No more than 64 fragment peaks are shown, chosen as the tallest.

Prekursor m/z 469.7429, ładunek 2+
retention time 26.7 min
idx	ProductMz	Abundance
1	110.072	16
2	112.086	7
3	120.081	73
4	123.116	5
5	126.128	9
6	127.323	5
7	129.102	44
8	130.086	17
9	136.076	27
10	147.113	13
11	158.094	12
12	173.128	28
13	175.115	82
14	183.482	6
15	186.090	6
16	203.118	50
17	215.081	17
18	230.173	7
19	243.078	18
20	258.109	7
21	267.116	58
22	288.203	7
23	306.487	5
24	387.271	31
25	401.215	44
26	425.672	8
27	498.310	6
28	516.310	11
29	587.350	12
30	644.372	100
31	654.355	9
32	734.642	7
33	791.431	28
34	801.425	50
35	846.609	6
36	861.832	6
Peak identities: 288.203 y2 | 387.271 y3 | 516.310 y4 | 587.350 y5 | 644.372 y6 | 158.094 y1-NH3 | 267.116 a2 | 258.109 int GAE | 112.086 imm. R-NH3 | 120.081 imm. F
Plausible peptides:
#1 M[Oxidation]FGAEVIR [99%]
PTMs: oxidation on M1
Error: +2.2 ppm
Backbone bonds with an ion: 5 of 7
Protein match: Cysteine synthase (PF1858, Q8TZW7)
Location: 81-88
Measured neutral mass: 937.471 Da

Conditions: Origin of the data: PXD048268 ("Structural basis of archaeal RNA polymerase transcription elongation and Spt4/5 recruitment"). Species of origin: Pyrococcus furiosus. Sample conditions: material: His-tag affinity eluate from cell lysate; genotype: His-tagged rpoD (RNA polymerase subunit D); treatment: pulldown bait: His-tagged RNA polymerase; time: 12 hours growth; medium: half-strength SME with yeast extract, peptone, pyruvate; setting: 95 °C, anaerobic. Proteolytic enzyme: trypsin. Spectra were acquired on Q Exactive HF.